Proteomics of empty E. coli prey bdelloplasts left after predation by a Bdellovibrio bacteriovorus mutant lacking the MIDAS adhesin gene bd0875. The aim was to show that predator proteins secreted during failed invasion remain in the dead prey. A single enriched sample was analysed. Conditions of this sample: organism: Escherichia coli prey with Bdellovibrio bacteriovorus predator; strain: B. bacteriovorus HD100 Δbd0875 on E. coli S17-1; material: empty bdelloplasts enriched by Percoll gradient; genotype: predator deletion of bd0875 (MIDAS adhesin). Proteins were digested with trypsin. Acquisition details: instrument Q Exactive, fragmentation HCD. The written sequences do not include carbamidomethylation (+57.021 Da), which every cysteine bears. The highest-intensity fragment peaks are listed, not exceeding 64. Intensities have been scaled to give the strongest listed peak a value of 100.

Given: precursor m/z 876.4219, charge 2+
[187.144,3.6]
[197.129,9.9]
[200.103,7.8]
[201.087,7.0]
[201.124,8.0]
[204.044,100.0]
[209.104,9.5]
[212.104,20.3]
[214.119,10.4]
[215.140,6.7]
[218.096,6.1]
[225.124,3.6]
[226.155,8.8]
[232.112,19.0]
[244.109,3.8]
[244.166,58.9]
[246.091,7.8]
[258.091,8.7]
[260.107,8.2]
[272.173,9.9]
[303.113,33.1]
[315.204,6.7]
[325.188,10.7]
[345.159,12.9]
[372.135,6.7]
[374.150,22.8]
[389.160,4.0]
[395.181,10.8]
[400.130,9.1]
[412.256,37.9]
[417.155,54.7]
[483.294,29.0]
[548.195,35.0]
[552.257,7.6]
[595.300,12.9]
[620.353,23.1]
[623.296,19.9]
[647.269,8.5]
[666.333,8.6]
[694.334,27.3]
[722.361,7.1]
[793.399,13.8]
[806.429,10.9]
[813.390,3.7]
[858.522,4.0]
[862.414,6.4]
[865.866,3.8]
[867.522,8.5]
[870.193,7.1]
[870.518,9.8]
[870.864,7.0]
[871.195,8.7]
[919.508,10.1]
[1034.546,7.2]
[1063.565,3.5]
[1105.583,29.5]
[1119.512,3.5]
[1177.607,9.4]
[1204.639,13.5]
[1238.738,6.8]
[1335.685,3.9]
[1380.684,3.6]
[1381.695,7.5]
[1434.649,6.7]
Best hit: (carb)-CVNMVADLWHAPAPK, 90%
Modified residues: carbamylation on the N-terminus
Formula: C77H118N22O21S2
Monoisotopic mass: 1750.8283 Da
Precursor error: +0.5 ppm
Intensity explained: 61%
Bond coverage: 13 of 14
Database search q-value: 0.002
Residues whose order the peaks leave open: P14-K15
Assignments: b1 = 204.044, int HA = 209.104, int VN = 214.119, int NM-CO = 218.096, y2-H2O = 226.155, y2 = 244.166, int NM = 246.091, b2 = 303.113, y3 = 315.204, int VNM = 345.159, a3 = 389.160, int WHA = 395.181, b3-NH3 = 400.130, y4 = 412.256, b3 = 417.155, y5 = 483.294, b4 = 548.195, int DLWH = 552.257, y6 = 620.353, b5 = 647.269, y7 = 806.429, y8 = 919.508, y9 = 1034.546, y10 = 1105.583, y11 = 1204.639, y12 = 1335.685